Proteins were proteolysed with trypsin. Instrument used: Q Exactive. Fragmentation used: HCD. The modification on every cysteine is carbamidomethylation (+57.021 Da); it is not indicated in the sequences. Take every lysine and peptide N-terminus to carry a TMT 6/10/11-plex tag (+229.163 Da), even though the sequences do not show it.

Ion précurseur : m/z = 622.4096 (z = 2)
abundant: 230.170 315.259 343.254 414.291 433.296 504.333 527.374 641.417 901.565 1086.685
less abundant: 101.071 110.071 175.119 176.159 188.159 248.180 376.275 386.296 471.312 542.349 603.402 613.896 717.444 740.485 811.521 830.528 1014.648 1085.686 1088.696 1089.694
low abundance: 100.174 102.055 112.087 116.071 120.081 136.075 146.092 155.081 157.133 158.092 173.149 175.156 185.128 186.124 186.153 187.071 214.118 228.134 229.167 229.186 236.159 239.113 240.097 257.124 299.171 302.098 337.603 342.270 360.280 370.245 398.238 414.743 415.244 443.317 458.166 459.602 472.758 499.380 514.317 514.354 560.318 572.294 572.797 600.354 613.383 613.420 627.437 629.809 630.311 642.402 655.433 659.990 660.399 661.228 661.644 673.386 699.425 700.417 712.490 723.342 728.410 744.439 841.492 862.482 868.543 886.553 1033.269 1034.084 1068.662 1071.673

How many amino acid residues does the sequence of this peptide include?
The peptide is 8 residues long.

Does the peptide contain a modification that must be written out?
No.

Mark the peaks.
- AL-28 internal, 157.13
- AL internal, 185.13
- NV-28 internal, 186.12
- NV internal, 214.12
- LN internal, 228.13
- intact tag, 230.17
- ALN internal, 299.17
- a(1), 315.26
- b(1), 343.25
- y(1), 376.28
- a(2), 386.30
- ALNV internal, 398.24
- b(2), 414.29
- y(2), 433.30
- a(3), 499.38
- y(3), 504.33
- b(3), 527.37
- y(4), 603.40
- a(4), 613.42
- precursor-17^2, 613.90
- b(4), 641.42
- y(5)-17, 700.42
- a(5), 712.49
- y(5), 717.44
- b(5), 740.49
- b(6), 811.52
- y(6), 830.53
- b(7), 868.54
- y(7), 901.57

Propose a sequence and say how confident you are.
{"IALNVAGK": 0.99}

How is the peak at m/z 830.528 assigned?
The signal at m/z 830.528 is annotated y(6): the last 6 residues (LNVAGK), charge 1+.